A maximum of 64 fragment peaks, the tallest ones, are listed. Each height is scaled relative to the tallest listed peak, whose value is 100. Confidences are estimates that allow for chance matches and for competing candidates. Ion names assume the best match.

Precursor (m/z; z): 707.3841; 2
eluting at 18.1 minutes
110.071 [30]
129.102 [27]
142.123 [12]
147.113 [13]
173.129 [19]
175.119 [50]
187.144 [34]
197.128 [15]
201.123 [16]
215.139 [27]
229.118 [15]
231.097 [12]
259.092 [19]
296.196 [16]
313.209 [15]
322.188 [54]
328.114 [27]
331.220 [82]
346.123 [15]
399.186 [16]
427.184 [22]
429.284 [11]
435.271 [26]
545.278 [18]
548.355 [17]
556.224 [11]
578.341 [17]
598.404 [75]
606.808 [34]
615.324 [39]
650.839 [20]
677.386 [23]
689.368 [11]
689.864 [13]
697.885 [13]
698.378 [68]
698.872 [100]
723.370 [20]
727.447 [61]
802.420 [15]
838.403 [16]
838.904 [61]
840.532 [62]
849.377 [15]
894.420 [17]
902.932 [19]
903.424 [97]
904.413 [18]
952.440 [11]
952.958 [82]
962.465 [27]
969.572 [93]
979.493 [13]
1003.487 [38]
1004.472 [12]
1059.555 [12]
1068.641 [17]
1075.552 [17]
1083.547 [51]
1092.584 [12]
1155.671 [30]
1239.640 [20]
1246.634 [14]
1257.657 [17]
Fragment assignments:
175.119  y(1)+
331.220  y(2)+
979.493  y(7)+
1092.584  y(8)+
615.324  y(9)++
650.839  y(10)++
322.188  b(3)+
435.271  b(4)+
548.355  b(5)+
1083.547  b(9)+
1239.640  b(10)+
313.209  y(2)-H2O+
849.377  y(6)-NH3+
962.465  y(7)-NH3+
1075.552  y(8)-NH3+
606.808  y(9)-NH3++
698.378  precursor-H2O++
698.872  precursor-NH3++
110.071  imm. H
Candidate: IAHLLEQYDRR
Reliability: high, 99%
Lower-ranked matches: none
Modified residues: none
Formula: C62H100N20O18
Monoisotopic mass: 1412.7524 Da
Share of listed intensity explained: 36%
Bonds covered: 7 of 10
From protein: Uncharacterized protein (Amuc_0919, B2UQL6)
Residues: 111-121
Taxon: Akkermansia muciniphila
Order taken from the database: E6-D9

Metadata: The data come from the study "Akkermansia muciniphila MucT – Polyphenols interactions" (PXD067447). The biological material was derived from Akkermansia muciniphila ATCC BAA-835. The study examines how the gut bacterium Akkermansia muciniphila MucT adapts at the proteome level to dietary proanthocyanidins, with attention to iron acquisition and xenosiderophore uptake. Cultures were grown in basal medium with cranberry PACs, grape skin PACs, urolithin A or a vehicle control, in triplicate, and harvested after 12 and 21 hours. Recorded for this sample: strain: MucT (ATCC BAA-835); material: cells; medium: basal medium; treatment: vehicle control; time: 12 h. Digestion was done with trypsin. The measurements used Orbitrap Exploris 480 as the mass spectrometer and HCD for fragmentation.